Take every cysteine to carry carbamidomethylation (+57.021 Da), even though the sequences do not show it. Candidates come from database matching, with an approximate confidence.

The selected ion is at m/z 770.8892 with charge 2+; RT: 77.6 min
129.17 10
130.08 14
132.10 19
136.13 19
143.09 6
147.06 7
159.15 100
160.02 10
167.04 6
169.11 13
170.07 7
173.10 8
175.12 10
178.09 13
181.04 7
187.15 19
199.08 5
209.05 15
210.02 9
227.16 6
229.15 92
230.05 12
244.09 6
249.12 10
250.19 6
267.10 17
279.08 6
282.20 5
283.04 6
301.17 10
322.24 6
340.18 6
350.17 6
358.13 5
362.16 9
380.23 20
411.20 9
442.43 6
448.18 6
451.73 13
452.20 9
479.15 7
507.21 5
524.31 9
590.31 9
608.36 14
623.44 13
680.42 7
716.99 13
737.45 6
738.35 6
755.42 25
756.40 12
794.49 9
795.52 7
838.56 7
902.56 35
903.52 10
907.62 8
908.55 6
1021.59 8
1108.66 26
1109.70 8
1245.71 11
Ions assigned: 132.10 (y(1) +L), 229.15 (y(2) +P), 358.13 (y(3) +E), 267.10 (b(2) +EH), 380.23 (b(3) +I), 479.15 (b(4) +V), 608.36 (b(5) +E), 755.42 (b(6) +F), 902.56 (b(7) +M(ox)), 451.73 (b(7)++), 340.18 (y(3)-H2O), 524.31 (y(5)-H2O), 249.12 (b(2)-H2O), 362.16 (b(3)-H2O), 590.31 (b(5)-H2O), 737.45 (b(6)-H2O), 756.40 (b(6) iso1), 903.52 (b(7) iso1)
First choice: EHIVEFM(ox)PAIEPL
How sure: high
Next best: none
PTMs: oxidation on M7; Calculated monoisotopic mass: 1539.7643 Da; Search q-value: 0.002; Termini: one end was not made by the enzyme

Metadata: The proteins were cleaved with trypsin. Frag. method: HCD. Fragment m/z values are accurate only to about 0.5.